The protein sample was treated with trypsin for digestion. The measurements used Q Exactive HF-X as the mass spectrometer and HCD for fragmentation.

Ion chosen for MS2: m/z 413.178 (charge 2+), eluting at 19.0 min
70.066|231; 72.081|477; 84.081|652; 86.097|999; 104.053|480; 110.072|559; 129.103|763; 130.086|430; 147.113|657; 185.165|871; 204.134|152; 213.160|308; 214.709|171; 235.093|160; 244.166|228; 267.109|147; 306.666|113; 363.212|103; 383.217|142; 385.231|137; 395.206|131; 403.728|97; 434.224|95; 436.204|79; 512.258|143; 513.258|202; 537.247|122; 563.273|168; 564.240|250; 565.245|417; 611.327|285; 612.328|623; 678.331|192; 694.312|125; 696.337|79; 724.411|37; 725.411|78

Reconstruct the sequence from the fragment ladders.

The precursor at m/z 413.178, charge 2+, has a neutral mass of 824.341 Da.

Take water plus a proton (19.018) as the start and read the y series from the C-terminus:
y1 147.113: +128.095 = K
y2 204.134: +57.021 = G
y4 434.224: +230.090 = possibly E + T, or M + V (order not shown)
y5 563.273: +129.049 = E
y6 694.312: +131.039 = M
Last y ion to MH+: 131.04 = M

Partial sequence: MME<230.090>GK.

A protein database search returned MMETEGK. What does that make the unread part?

230.090 Da is TE, whose residues add up to 230.090.
Total: 824.341 Da calculated, 824.341 Da from the precursor.

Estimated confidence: 99%
Assignments: K-NH3 immonium 84.081, M immonium 104.053, y1-H2O 129.103, y1-NH3 130.086, y1 147.113, y2 204.134, a2 235.093, y4 434.224, y5 563.273, y6 694.312